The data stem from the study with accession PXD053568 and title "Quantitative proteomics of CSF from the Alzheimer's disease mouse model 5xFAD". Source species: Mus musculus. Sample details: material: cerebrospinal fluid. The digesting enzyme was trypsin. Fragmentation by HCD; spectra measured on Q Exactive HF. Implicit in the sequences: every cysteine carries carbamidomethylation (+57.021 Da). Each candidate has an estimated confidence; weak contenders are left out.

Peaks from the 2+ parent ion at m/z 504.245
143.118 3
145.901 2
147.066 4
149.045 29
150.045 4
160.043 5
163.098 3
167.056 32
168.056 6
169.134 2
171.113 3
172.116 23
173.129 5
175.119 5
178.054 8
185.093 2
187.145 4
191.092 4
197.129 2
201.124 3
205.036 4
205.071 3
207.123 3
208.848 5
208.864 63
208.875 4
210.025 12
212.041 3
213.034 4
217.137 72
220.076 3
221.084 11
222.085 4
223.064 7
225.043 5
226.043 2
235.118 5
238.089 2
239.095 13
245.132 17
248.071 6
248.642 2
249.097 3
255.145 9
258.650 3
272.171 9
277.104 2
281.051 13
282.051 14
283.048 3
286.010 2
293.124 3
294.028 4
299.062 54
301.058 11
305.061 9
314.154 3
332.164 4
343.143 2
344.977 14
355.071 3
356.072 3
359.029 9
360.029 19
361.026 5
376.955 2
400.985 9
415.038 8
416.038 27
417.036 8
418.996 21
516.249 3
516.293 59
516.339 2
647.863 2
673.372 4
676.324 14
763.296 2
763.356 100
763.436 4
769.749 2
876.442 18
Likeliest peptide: MLSCPFPR, probability 0.99
Molecular formula: C44H70N12O11S2
Calculated monoisotopic mass: 1006.4728 Da
Intensity explained: 35%
From protein: Seizure 6-like protein (Sez6l, Q6P1D5)
Taxon: Mus musculus
Peptide ends: one end was not made by the enzyme
Residues whose order the peaks leave open: P5-F6
Peak labels:
y1	175.12
a2	217.14
b2	245.13
y2-NH3	255.15
y4(2+)	258.65
y2	272.17
b3-H2O	314.15
b3	332.16
y4	516.29
y5	676.32
y6	763.36
y7	876.44